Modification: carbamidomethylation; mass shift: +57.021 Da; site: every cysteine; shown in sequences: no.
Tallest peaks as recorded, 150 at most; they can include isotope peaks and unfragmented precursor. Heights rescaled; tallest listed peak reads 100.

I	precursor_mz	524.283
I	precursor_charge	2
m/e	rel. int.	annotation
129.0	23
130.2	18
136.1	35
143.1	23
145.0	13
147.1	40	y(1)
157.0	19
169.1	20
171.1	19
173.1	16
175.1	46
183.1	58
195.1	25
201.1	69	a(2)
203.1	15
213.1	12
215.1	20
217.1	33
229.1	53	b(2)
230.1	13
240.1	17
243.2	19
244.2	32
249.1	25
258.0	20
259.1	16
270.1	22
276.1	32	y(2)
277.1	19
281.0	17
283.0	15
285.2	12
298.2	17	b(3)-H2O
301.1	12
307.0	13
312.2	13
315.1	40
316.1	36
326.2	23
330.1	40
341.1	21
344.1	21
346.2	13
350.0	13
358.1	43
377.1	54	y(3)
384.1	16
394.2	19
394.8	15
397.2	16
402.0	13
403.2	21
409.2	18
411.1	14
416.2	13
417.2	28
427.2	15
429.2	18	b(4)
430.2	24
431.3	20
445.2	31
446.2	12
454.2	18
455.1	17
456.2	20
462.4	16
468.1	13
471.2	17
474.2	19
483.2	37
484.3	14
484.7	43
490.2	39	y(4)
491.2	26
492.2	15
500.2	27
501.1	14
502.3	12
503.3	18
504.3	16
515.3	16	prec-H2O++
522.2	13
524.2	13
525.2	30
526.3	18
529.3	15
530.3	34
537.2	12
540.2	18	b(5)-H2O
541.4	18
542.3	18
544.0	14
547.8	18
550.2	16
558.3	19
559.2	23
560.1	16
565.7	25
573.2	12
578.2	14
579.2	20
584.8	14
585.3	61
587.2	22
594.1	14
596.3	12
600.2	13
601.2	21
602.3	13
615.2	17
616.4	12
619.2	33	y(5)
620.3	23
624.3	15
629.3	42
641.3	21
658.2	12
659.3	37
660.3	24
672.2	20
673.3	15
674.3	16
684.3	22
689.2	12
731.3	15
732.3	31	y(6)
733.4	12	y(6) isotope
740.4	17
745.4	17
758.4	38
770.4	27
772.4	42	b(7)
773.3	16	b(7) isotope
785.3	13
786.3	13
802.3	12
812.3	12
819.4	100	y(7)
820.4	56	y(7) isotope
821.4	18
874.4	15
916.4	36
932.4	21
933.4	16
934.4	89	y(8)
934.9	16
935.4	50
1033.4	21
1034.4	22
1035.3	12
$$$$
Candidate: IDSLELTEK
Estimated confidence: 0.99
Modified residues: none | Chemical formula: C45H78N10O18 | Share of listed intensity explained: 21% | Protein match: Nucleoside phosphorylase-like (Tery_1423, Q115V5) | Position in protein: 364-372 | Species: Trichodesmium erythraeum | Precursor neutral mass: 1046.551 Da | Order not fixed by the main ion series: none

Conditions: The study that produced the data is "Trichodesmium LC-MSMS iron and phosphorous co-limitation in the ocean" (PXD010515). Biological source: Trichodesmium erythraeum IMS101. Conditions of this sample: strain: IMS101. Digestion: trypsin. Spectra from Orbitrap Fusion. Low-resolution MS/MS; allow 0.5 m/z on fragment masses.